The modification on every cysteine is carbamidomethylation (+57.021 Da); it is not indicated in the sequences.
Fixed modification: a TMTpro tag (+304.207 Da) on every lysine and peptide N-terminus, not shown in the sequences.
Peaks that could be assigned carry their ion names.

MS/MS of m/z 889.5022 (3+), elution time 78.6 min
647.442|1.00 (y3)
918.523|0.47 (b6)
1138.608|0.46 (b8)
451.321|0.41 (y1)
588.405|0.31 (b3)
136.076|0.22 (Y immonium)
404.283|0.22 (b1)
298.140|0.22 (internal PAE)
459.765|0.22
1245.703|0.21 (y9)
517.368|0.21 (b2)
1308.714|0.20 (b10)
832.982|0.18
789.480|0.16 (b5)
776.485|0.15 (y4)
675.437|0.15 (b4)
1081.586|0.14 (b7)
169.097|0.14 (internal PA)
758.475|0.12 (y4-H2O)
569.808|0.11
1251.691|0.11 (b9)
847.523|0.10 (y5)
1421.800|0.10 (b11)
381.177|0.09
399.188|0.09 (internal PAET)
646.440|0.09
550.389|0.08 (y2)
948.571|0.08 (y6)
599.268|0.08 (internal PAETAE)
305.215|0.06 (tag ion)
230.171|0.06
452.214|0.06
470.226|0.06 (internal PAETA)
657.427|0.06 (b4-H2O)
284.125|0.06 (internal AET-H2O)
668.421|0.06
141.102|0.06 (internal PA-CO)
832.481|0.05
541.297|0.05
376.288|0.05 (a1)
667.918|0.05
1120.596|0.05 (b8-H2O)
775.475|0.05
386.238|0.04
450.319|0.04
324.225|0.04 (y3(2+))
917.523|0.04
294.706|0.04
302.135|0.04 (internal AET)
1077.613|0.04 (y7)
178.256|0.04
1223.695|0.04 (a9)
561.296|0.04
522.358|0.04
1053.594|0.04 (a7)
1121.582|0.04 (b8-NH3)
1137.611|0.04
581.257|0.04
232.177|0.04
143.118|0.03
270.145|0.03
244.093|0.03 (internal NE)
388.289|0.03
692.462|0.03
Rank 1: VLASNEYGIGLPAETAEPVK
Assignment confidence: 0.99
PTMs: only the fixed ones | Calculated mass: 2665.4824 Da | Share of listed intensity explained: 79% | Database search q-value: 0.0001 | Protein match: Titin (Ttn, A2ASS6) | Position in protein: 27061-27080 | Neutral mass: 2665.485 Da

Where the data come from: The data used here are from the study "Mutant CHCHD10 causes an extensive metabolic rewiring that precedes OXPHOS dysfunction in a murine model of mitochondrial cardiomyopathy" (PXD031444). In terms of species, the sample is from Mus musculus. The study asks how mutant CHCHD10 drives metabolic rewiring and the mitochondrial integrated stress response in the heart before bioenergetic failure. Heart tissue from CHCHD10 knock-in mutant mice and wild-type controls was profiled by proteomics. Proteolysis: trypsin. The instrument was Orbitrap Fusion Lumos, and the fragmentation method was HCD.